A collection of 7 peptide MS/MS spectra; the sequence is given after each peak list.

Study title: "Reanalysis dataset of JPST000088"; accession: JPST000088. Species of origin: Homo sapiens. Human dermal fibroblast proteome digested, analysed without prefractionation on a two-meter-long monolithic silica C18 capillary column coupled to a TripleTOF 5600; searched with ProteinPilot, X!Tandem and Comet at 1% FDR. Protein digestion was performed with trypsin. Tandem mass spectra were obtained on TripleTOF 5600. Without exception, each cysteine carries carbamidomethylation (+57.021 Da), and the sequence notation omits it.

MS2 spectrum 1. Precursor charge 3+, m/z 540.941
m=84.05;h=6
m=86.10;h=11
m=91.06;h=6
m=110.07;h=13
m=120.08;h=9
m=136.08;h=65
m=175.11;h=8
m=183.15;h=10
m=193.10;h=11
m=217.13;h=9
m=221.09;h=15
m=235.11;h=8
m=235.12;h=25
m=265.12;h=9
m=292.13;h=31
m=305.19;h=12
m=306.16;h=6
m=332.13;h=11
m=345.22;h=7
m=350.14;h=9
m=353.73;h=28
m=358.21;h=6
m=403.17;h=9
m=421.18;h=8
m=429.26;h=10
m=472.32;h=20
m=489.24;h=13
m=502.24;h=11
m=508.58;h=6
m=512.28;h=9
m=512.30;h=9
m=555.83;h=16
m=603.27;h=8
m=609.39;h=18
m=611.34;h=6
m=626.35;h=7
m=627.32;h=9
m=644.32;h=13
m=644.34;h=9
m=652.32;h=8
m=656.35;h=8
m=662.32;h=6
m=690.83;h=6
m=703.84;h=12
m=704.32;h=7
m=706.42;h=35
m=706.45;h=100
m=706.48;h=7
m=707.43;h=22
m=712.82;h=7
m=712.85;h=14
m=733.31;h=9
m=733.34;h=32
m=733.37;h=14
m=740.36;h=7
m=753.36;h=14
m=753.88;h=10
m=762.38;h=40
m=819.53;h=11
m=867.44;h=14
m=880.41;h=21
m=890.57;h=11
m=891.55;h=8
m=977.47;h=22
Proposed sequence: PLFATNPFDQDVEK
Probability: 90%
Fragment annotation:
762.38: y13++
733.34: y6
977.47: y8
880.41: y7
753.36: y13-H2O++
489.24: y8++
86.10: imm L/I
183.15: a2
429.26: b4
644.34: b6
627.32: b6-NH3
120.08: imm F
512.30: b5-H2O
358.21: b3

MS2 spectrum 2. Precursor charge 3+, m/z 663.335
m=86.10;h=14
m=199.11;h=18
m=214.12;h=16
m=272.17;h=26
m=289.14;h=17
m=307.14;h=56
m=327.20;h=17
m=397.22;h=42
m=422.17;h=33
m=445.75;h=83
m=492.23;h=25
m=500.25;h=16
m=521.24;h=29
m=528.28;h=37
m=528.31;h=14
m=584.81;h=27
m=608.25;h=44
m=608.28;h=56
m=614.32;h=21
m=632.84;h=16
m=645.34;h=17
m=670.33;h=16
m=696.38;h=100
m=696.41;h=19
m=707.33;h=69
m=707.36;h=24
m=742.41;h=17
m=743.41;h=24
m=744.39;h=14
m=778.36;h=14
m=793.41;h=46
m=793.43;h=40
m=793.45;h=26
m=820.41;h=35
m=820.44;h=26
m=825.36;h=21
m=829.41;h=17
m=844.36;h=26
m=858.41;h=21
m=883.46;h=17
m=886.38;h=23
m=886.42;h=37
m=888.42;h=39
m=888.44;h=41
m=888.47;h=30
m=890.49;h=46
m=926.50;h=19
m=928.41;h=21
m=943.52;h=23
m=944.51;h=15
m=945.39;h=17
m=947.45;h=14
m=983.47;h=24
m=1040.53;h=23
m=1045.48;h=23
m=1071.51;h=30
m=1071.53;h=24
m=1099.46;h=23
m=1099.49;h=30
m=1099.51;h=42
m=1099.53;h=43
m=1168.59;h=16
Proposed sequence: TPTKPSSLNNQLVSVDCK
Probability: 99%
Fragment annotation:
707.33: y6
307.14: y2
608.28: y5
820.41: y7
422.17: y3
521.24: y4
584.81: b11++
1040.53: b10
926.50: b9
199.11: b2
327.20: PTK internal
645.34: y11++
1168.59: b11
632.84: b12-NH3++
86.10: imm L/I

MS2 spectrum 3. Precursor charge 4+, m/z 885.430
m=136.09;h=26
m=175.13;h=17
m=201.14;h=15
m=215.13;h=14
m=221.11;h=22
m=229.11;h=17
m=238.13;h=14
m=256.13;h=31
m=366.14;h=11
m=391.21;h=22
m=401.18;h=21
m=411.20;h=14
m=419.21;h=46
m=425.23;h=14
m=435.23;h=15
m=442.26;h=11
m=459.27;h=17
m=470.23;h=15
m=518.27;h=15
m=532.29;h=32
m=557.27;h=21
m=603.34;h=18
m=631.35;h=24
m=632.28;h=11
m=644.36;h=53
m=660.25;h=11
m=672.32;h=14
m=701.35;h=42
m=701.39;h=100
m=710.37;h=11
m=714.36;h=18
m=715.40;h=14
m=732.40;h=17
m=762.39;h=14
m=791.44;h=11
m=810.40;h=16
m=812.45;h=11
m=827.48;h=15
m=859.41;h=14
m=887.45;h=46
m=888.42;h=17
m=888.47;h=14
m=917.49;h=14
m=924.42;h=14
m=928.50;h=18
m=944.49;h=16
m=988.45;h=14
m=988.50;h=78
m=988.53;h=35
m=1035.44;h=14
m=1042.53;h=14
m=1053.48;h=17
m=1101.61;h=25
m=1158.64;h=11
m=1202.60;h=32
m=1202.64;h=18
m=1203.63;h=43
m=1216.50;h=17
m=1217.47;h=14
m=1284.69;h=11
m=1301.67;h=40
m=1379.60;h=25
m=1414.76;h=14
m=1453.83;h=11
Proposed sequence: DLGDGVYGFEYYPMVPGTYIVTITWGGQNIGR
Probability: 90%
Fragment annotation:
701.39: y7
988.50: y9
644.36: y6
887.45: y8
1301.67: y12
256.13: PGT internal
1379.60: b12
1101.61: y10
631.35: PGTYIV internal
557.27: b6
1202.64: y11
459.27: y4
1216.50: b11
1035.44: b10-H2O
1414.76: y13
425.23: PMVP internal
924.42: b9
1284.69: y12-NH3

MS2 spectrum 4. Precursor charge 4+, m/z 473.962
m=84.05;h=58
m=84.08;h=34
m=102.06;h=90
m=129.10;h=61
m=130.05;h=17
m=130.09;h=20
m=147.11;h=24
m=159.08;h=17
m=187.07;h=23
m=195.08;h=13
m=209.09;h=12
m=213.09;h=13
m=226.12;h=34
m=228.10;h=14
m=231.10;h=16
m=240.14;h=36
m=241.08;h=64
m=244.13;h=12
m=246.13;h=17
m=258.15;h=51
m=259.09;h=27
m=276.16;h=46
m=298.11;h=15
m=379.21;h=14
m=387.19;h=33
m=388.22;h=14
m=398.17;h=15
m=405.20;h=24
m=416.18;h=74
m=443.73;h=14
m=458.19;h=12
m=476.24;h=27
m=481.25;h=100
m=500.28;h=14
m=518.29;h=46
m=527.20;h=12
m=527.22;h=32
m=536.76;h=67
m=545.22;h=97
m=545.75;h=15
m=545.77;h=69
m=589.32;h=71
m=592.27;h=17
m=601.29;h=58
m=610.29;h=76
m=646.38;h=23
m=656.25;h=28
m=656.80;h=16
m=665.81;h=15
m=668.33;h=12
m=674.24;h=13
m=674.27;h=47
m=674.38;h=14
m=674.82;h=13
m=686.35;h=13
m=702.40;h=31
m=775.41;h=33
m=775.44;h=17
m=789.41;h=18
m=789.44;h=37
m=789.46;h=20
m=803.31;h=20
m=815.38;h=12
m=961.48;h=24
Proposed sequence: DKGDEEEEGEEKLEEK
Probability: 99%
Fragment annotation:
481.25: y8++
545.22: b5
102.06: imm E
610.29: y10++
416.18: b4
545.77: y9++
536.76: y9-H2O++
241.08: EE-H2O internal
129.10: y1-H2O
601.29: y10-H2O++
258.15: y2-H2O
674.27: b6
518.29: y4
276.16: y2
226.12: b2-H2O
84.08: imm K-NH3
387.19: y3-H2O
775.41: y6
527.22: b5-H2O
656.25: b6-H2O
259.09: EE internal
961.48: y8
405.20: y3
147.11: y1
187.07: EG internal
646.38: y5
130.09: y1-NH3
803.31: b7
159.08: EG-CO internal
665.81: y11-H2O++
398.17: b4-H2O
379.21: y6-H2O++
388.22: y6++
443.73: y7-H2O++
500.28: y4-H2O
674.82: y11++
244.13: b2

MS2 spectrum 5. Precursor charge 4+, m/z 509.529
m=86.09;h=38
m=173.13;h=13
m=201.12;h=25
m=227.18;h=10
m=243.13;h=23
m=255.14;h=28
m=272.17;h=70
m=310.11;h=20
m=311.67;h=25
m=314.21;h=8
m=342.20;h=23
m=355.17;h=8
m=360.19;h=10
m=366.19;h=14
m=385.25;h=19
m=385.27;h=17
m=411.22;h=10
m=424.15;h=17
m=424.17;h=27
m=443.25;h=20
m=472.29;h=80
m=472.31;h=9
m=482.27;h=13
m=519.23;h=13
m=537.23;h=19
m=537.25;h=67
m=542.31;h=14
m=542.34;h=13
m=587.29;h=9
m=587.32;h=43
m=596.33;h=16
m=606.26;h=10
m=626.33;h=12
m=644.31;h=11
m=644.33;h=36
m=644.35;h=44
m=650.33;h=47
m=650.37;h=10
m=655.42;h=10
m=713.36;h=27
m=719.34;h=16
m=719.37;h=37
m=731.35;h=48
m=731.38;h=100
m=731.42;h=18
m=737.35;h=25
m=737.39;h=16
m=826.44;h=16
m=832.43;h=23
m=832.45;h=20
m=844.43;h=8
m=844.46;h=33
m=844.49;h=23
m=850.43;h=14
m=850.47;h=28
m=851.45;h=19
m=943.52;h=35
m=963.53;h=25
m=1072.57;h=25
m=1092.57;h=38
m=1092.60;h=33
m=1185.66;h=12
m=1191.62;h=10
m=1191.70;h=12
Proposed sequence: DGHNLISLLEVLSGDSLPR
Probability: 99%
Fragment annotation:
731.38: y7
472.29: y4
272.17: y2
650.33: b6
644.35: b12-NH3++
587.32: y5
86.09: imm L/I
1092.57: b10
644.33: y6
943.52: y9
844.46: y8
713.36: y7-H2O
737.35: b7
963.53: b9
1072.57: y10
342.20: LEV internal
243.13: LE internal
832.43: b8-H2O
443.25: SLLE internal
310.11: b3
385.25: y3
826.44: y8-H2O
719.34: b7-H2O
596.33: b11++
850.43: b8
366.19: y7++
482.27: b9++
519.23: b5-H2O
626.33: y6-H2O
1185.66: y11
227.18: LI internal
1191.62: b11
314.21: LIS internal

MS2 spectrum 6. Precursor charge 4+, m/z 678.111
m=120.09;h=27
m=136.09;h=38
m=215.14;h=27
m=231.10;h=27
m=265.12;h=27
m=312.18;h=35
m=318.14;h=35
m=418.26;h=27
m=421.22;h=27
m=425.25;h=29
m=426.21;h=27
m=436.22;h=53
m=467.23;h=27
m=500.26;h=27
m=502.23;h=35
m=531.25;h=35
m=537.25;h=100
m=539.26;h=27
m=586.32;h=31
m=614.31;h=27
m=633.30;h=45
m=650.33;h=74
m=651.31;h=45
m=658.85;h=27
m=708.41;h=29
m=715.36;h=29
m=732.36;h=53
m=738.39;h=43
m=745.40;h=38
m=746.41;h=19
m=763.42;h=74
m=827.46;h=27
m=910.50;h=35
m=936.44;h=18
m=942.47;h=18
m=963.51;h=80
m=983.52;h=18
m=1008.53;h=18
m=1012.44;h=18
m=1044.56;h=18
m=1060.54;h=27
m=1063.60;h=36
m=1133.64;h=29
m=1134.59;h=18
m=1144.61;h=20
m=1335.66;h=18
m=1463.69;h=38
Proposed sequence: VGYTPDVLTDTTAELAVSLLLTTCR
Probability: 90%
Fragment annotation:
537.25: y4
650.33: y5
763.42: y6
732.36: b7
633.30: b6
745.40: y6-H2O
1463.69: b14
1133.64: y10
500.26: b5-H2O

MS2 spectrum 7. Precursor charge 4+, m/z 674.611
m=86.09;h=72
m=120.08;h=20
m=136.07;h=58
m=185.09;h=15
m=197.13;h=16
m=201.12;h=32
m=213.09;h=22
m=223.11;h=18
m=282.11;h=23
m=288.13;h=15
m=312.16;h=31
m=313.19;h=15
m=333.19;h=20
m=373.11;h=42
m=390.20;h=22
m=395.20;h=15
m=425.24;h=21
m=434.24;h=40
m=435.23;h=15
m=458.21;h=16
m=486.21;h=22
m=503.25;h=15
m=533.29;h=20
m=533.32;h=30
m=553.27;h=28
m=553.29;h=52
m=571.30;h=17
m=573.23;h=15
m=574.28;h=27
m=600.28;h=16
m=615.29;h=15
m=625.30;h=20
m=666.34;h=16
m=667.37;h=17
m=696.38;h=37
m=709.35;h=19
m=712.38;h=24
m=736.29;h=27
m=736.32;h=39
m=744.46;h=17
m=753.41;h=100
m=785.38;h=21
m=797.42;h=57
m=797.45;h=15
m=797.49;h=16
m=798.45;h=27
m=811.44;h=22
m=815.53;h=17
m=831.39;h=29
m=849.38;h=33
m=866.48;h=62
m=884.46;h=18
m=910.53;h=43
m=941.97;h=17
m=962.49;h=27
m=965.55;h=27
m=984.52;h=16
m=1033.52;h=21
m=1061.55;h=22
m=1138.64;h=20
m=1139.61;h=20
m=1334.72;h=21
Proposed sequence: YSPDCIIIVVSNPVDILTYVTWK
Probability: 90%
Fragment annotation:
86.09: imm L/I
136.07: imm Y
797.42: y6
434.24: y3
696.38: y5
849.38: b7
312.16: PVD internal
533.32: y4
831.39: b7-H2O
736.29: b6
1061.55: b9
486.21: PDCI internal
1334.72: y11
425.24: PVDI internal
333.19: y2
223.11: a2